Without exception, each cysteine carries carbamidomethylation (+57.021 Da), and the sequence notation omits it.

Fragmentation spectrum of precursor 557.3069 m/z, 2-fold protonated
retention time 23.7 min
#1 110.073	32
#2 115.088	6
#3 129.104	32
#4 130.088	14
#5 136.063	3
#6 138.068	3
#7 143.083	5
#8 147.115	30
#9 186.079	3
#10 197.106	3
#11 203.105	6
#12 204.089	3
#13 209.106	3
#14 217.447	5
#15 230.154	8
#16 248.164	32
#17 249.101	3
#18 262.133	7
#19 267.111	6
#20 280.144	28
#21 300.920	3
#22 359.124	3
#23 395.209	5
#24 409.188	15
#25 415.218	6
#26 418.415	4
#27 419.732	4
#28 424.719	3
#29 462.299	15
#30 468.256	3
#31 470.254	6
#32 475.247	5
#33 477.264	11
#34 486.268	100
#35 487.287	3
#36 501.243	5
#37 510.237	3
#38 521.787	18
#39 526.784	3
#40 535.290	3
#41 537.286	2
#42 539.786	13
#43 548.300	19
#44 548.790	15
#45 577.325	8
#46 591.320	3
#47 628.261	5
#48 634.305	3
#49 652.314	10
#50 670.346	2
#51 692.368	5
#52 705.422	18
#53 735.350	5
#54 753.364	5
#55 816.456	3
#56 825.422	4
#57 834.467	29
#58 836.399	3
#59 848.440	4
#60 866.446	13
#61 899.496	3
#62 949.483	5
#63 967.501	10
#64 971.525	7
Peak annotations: H immonium (110.073) | a2 (115.088) | y1-H2O (129.104) | y1-NH3 (130.088) | b2 (143.083) | y1 (147.115) | internal-AH (209.106) | y2-H2O (230.154) | y2 (248.164) | internal-HE-H2O (249.101) | b3-H2O (262.133) | internal-HE (267.111) | b3 (280.144) | internal-HEK (395.209) | b4 (409.188) | b8-H2O^2 (424.719) | y4 (462.299) | b9-H2O^2 (475.247) | y8-H2O^2 (477.264) | y8^2 (486.268) | internal-HEKD (510.237) | y9^2 (521.787) | b5 (537.286) | p-H2O^2 (548.300) | p-NH3^2 (548.790) | y5 (577.325) | b6-H2O (634.305) | b6 (652.314) | y6 (705.422) | b7-H2O (735.350) | b7 (753.364) | y7-H2O (816.456) | y7 (834.467) | b8-H2O (848.440) | b8 (866.446) | b9-H2O (949.483) | b9 (967.501) | y8 (971.525)
Best candidate: AAHEKDTLTK
Confidence: high
Modifications: none
Molecular formula: C47H80N14O17
Monoisotopic mass: 1112.5826 Da
Error: +14.9 ppm
Matched intensity: 84%
Source protein: LemA family protein (RAK27_03005, A0AAW9JZN5)
Location: 60-69
Organism: Carnobacterium maltaromaticum
Precursor neutral mass: 1112.599 Da
Termini: one end was not made by the enzyme

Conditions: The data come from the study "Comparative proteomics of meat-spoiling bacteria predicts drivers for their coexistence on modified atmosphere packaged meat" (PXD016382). Sample details: material: bacterial cells; medium: meat simulation medium; time: exponential growth phase. Peptides were produced with trypsin as the protease. How were the spectra acquired? On Q Exactive HF-X, using HCD.